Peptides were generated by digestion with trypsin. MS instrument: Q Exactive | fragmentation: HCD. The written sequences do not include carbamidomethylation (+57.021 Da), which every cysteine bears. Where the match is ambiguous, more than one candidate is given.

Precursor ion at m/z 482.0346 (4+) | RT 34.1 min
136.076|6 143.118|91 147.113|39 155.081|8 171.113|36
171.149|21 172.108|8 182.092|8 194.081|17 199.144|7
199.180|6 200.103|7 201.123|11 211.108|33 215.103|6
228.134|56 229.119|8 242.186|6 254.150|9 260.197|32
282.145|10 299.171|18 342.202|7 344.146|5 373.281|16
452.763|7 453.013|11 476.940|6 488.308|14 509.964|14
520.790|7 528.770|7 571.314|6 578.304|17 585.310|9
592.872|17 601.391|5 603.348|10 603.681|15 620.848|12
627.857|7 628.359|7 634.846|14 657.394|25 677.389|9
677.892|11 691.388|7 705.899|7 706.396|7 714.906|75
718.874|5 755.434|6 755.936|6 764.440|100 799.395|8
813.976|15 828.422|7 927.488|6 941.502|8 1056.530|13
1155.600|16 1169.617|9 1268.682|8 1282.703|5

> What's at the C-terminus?
Residue: lysine (K).

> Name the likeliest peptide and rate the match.
VQAVVDELRGEKIDIIK
Estimated confidence: 99%

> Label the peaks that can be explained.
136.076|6[?] 143.118|91[internal-AV-CO] 147.113|39[y1] 155.081|8[?] 171.113|36[internal-AV]
171.149|21[internal-VV-CO] 172.108|8[internal-QA-CO] 182.092|8[?] 194.081|17[?] 199.144|7[internal-VV]
199.180|6[?] 200.103|7[internal-QA] 201.123|11[internal-ID-CO] 211.108|33[b2-NH3] 215.103|6[internal-VD]
228.134|56[b2] 229.119|8[internal-ID] 242.186|6[y2-H2O] 254.150|9[?] 260.197|32[y2]
282.145|10[b3-NH3] 299.171|18[b3] 342.202|7[internal-IDI] 344.146|5[internal-VDE] 373.281|16[y3]
452.763|7[?] 453.013|11[?] 476.940|6[y12³⁺] 488.308|14[y4] 509.964|14[y13³⁺]
520.790|7[?] 528.770|7[?] 571.314|6[?] 578.304|17[?] 585.310|9[?]
592.872|17[y10²⁺] 601.391|5[y5] 603.348|10[?] 603.681|15[?] 620.848|12[?]
627.857|7[?] 628.359|7[?] 634.846|14[?] 657.394|25[y11²⁺] 677.389|9[?]
677.892|11[?] 691.388|7[?] 705.899|7[y12-H2O²⁺] 706.396|7[y12-NH3²⁺] 714.906|75[y12²⁺]
718.874|5[?] 755.434|6[y13-H2O²⁺] 755.936|6[y13-H2O²⁺+i] 764.440|100[y13²⁺] 799.395|8[?]
813.976|15[y14²⁺] 828.422|7[?] 927.488|6[?] 941.502|8[?] 1056.530|13[?]
1155.600|16[?] 1169.617|9[?] 1268.682|8[?] 1282.703|5[?]

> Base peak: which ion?
The peak at m/z 764.440 is y13²⁺: the last 13 residues (VDELRGEKIDIIK), charge 2+.

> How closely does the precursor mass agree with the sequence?
Error in ppm: +5.2 (calculated m/z 482.0321).

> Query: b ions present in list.
b2 and b3.

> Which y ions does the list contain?
y1, y2, y3, y4, y5, y10, y11, y12, y13 and y14.